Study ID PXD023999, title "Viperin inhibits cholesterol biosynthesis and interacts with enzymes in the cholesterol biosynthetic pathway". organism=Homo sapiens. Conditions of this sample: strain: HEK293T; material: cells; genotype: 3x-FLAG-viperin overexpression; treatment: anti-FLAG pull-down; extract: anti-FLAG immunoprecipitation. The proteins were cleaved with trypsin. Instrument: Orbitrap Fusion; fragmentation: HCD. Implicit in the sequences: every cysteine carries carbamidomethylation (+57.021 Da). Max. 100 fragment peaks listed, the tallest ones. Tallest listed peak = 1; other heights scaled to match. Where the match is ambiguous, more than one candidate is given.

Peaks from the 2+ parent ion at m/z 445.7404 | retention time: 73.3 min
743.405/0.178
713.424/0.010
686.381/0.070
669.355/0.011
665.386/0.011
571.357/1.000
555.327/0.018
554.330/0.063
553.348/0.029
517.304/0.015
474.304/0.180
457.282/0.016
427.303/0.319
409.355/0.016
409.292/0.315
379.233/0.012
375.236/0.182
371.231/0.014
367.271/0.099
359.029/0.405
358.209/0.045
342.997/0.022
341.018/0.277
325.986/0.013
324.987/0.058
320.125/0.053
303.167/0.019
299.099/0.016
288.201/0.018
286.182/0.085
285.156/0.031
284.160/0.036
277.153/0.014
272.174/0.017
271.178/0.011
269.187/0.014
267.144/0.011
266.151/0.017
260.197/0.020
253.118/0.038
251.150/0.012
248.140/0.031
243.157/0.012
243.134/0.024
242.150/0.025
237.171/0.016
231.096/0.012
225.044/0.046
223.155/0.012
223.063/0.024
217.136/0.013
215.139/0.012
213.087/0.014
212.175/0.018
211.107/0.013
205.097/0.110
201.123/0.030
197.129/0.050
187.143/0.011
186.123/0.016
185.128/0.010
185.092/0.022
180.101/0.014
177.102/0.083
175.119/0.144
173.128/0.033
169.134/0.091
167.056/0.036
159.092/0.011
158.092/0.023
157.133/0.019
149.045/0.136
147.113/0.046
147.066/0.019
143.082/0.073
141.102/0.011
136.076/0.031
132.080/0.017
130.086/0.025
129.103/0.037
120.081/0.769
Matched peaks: 175.119 (y1), 288.201 (y2), 375.236 (y3), 474.304 (y4), 571.357 (y5), 286.182 (y5^2), 686.381 (y6), 743.405 (y7), 205.097 (b2), 320.125 (b3), 158.092 (y1-NH3), 271.178 (y2-NH3), 358.209 (y3-NH3), 553.348 (y5-H2O), 554.330 (y5-NH3), 669.355 (y6-NH3), 177.102 (a2), 169.134 (int PV-CO), 173.128 (int SL-CO), 185.092 (int DP-CO), 197.129 (int PV), 201.123 (int SL), 213.087 (int DP), 266.151 (int PVS-H2O), 284.160 (int PVS), 120.081 (immonium F)
Best candidate: FGDPVSLR [0.99]
Calculated monoisotopic mass: 889.4658 Da
Explained intensity: 56%
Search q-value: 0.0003
From protein: Dihydroxyacetone phosphate acyltransferase (GNPAT, O15228)
Protein positions: 328-335
Neutral mass: 889.466 Da
Residues the ladder does not order: none